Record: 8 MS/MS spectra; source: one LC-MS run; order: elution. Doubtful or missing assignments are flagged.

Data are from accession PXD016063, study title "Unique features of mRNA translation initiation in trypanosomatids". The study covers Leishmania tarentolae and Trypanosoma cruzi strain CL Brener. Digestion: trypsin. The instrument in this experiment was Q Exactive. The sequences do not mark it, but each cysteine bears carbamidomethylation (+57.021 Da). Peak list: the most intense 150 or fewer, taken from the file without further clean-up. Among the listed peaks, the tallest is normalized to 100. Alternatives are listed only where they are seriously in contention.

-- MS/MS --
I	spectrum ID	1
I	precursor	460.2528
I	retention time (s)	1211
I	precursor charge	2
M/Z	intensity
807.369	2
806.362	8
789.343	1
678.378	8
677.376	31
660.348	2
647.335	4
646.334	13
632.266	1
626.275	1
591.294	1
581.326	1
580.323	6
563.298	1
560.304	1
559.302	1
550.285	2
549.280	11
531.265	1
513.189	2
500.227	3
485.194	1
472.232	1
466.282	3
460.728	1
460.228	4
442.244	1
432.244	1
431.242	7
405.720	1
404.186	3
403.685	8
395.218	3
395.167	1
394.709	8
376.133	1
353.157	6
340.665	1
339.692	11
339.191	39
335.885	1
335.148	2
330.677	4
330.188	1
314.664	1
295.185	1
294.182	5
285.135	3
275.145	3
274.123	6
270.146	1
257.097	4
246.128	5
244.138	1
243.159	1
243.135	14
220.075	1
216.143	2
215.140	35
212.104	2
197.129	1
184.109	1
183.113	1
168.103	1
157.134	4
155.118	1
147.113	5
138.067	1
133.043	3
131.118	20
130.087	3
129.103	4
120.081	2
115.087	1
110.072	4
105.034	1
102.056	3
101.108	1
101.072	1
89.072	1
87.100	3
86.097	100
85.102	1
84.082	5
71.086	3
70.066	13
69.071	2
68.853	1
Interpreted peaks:
  86.10 immonium L/I
  339.19 y5²⁺
  215.14 a2
  677.38 y5
  243.14 b2
  70.07 immonium P
  339.69 y5²⁺+i
  394.71 y6-H2O²⁺
  678.38 y5+i
  580.32 y4
  147.11 y1
  84.08 immonium K-NH3
  129.10 y1-H2O
  330.68 y5-NH3²⁺
  466.28 y3
  130.09 y1-NH3
  87.10 immonium L/I+i
  102.06 immonium E
  216.14 a2+i
  660.35 y5-NH3
  212.10 int(PN)
  531.27 int(PNYR)
  581.33 y4+i
  184.11 int(PN-CO)
  563.30 y4-NH3
  101.11 immonium K
  244.14 b2+i
Leading candidate: IEPNYRK
Certainty: 70%
Likely co-fragmented peptide: LCSQHFK [z=2] - b2 274.12, y2 294.18, y3 431.24, y4 559.30, b5 626.28, y5 646.33, y6 806.36

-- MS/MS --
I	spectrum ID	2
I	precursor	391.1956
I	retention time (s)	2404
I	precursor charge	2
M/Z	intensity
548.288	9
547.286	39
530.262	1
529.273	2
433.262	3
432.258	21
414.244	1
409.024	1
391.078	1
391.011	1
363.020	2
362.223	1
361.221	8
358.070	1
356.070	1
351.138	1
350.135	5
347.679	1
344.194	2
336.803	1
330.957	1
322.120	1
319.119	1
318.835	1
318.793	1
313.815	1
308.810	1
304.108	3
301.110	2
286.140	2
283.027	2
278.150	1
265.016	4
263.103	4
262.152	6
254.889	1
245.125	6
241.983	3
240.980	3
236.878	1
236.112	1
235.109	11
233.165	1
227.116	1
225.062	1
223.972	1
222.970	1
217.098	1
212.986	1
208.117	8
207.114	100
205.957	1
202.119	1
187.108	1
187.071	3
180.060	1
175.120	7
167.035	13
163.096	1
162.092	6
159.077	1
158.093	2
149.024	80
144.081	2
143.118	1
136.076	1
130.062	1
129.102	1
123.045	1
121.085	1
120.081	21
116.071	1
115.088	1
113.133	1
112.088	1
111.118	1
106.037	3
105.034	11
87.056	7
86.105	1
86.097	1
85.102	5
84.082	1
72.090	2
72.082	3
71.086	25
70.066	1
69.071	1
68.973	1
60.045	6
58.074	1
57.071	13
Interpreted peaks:
  207.11 a2
  547.29 y5
  120.08 immonium F
  432.26 y4
  235.11 b2
  548.29 y5+i
  208.12 a2+i
  361.22 y3
  175.12 y1
  245.13 y2-NH3
  60.05 a1
  262.15 y2
  350.14 b3
  263.10 int(FD)
  433.26 y4+i
  72.08 immonium V
  187.07 int(DA)
  158.09 y1-NH3
  529.27 y5-H2O
  344.19 y3-NH3
  286.14 int(DAV)
  236.11 b2+i
  530.26 y5-NH3
  121.09 immonium F+i
  159.08 int(DA-CO)
  362.22 y3+i
  187.11 int(VS)
  112.09 immonium R-NH3
  351.14 b3+i
  347.68 y6²⁺
  414.24 y4-H2O
  217.10 b2-H2O
Leading candidate: SFDAVSR
Certainty: 85%
Molecular formula: C33H52N10O12

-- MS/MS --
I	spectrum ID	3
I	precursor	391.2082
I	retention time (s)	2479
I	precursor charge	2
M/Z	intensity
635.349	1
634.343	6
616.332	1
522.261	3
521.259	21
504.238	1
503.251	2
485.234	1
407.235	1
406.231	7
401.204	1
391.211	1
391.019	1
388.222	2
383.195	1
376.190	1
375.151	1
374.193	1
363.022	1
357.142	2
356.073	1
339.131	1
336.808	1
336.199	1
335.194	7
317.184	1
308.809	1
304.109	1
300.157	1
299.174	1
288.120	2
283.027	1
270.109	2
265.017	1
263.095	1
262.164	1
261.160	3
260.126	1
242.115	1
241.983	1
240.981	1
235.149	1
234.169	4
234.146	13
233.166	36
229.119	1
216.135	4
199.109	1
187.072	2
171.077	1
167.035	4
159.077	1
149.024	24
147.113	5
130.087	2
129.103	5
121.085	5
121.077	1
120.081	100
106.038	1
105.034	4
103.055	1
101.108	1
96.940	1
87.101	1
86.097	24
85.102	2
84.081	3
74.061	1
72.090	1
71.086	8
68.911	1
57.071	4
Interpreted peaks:
  120.08 immonium F
  233.17 a2
  86.10 immonium L/I
  521.26 y5
  234.15 y2
  406.23 y4
  335.19 y3
  634.34 y6
  121.09 immonium F+i
  129.10 y1-H2O
  147.11 y1
  234.17 a2+i
  216.14 y2-H2O
  261.16 b2
  522.26 y5+i
  84.08 immonium K-NH3
  187.07 int(DA)
  288.12 int(DAT)
  503.25 y5-H2O
  270.11 int(DAT-H2O)
  130.09 y1-NH3
  388.22 y4-H2O
  635.35 y6+i
  300.16 int(LDA)
  407.24 y4+i
  317.18 y3-H2O
  376.19 b3
  229.12 int(LD)
  242.12 int(ATS-H2O)
  159.08 int(DA-CO)
  74.06 immonium T
  375.15 int(DATS)
  260.13 int(ATS)
  504.24 y5-NH3
  336.20 y3+i
  87.10 immonium L/I+i
  101.11 immonium K
  235.15 y2+i
  262.16 b2+i
  616.33 y6-H2O
  401.20 int(LDAT)
  391.21 precursor²⁺
Leading candidate: FLDATSK
Certainty: 98%
Molecular formula: C35H56N8O12

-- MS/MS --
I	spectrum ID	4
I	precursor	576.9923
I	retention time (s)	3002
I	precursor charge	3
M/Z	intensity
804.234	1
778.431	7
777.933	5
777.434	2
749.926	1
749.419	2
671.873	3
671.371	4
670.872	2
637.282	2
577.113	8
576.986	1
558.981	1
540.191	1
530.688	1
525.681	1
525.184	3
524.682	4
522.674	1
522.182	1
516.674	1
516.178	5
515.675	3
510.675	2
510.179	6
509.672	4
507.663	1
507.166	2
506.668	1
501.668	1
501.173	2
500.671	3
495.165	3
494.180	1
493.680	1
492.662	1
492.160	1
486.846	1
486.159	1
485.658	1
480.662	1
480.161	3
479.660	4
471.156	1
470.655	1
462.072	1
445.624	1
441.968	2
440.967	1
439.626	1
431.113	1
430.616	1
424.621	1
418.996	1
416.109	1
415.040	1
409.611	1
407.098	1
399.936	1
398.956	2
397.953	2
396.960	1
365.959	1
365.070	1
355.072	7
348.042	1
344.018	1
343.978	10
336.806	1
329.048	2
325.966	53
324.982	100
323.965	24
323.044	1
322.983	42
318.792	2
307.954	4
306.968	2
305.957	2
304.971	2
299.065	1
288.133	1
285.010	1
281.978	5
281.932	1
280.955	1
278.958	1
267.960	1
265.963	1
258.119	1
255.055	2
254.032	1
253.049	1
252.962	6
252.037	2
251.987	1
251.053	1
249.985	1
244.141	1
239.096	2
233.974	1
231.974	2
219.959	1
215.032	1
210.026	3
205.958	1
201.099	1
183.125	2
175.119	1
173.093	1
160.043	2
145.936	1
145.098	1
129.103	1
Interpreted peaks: -
Leading candidate: no confident match

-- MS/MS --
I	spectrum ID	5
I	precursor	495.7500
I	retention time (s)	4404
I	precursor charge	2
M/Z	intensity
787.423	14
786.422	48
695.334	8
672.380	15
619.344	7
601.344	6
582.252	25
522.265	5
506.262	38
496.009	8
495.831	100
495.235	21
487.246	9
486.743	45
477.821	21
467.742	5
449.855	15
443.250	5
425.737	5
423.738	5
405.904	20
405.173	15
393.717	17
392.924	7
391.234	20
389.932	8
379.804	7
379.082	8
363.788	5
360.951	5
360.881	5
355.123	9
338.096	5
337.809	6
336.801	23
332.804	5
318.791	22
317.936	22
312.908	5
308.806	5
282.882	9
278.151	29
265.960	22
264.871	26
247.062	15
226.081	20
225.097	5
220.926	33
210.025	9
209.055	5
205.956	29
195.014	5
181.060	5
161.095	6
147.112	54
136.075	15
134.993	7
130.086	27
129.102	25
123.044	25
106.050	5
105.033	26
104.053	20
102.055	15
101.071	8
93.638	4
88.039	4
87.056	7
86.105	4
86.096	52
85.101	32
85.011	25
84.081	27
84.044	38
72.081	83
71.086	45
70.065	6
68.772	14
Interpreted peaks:
  147.11 y1
  86.10 immonium L/I
  486.74 precursor-H2O²⁺
  506.26 y4
  84.04 immonium E-H2O
  278.15 y2
  84.08 immonium K-NH3
  130.09 y1-NH3
  582.25 b5-H2O
  129.10 y1-H2O
  226.08 b2-NH3
  391.23 y3
  104.05 immonium M
  102.06 immonium E
  487.25 precursor-H2O²⁺+i
  355.12 b3-NH3
  101.07 a1
  695.33 b6-H2O
  87.06 immonium N
  619.34 y5
  225.10 b2-H2O
  88.04 immonium D
Leading candidate: QNELDIMK
Certainty: 90%
Molecular formula: C41H71N11O15S

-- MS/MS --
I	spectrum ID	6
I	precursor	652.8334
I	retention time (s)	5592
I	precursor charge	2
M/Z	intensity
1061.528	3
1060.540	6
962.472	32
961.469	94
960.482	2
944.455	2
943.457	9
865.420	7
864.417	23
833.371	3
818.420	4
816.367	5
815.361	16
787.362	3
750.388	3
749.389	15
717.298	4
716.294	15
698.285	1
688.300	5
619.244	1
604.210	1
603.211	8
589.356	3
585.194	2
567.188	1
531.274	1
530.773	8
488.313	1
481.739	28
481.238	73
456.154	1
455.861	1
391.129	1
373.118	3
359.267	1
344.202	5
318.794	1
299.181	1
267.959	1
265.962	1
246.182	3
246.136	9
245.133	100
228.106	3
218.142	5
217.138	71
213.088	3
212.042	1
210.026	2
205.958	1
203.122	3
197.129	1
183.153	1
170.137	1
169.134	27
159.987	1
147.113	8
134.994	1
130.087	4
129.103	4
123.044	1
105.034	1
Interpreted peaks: -
Leading candidate: no peptide assigned

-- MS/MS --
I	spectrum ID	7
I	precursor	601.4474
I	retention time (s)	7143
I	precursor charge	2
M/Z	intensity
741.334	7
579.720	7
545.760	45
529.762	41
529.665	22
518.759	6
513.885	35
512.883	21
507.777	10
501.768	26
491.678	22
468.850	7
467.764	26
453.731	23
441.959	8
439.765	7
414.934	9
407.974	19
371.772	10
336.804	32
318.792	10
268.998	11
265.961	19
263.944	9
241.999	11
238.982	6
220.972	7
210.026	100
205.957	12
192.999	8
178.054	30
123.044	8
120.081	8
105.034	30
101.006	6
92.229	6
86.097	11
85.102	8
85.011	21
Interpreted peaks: -
Leading candidate: no peptide assigned

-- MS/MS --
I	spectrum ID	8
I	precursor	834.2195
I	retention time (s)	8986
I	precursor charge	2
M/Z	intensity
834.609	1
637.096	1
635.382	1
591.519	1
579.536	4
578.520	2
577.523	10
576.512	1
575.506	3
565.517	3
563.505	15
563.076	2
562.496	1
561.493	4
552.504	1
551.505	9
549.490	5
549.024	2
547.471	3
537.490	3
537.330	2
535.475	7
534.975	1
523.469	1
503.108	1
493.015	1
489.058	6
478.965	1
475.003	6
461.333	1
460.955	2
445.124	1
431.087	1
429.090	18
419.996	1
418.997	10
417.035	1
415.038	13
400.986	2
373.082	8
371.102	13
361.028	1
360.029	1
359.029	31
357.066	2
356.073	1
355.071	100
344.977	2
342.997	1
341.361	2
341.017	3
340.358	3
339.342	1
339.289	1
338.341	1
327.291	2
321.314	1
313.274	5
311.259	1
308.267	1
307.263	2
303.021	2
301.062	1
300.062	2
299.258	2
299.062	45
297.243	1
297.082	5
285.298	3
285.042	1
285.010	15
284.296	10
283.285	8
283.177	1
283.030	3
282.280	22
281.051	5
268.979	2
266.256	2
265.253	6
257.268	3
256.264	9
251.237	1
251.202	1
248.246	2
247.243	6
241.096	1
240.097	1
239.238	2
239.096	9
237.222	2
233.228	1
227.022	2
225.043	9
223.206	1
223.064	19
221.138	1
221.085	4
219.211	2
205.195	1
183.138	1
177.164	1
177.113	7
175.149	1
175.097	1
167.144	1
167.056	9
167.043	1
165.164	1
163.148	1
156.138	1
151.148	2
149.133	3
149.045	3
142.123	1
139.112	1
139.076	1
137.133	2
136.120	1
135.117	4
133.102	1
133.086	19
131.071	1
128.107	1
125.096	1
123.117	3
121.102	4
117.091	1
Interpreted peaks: -
Leading candidate: unassigned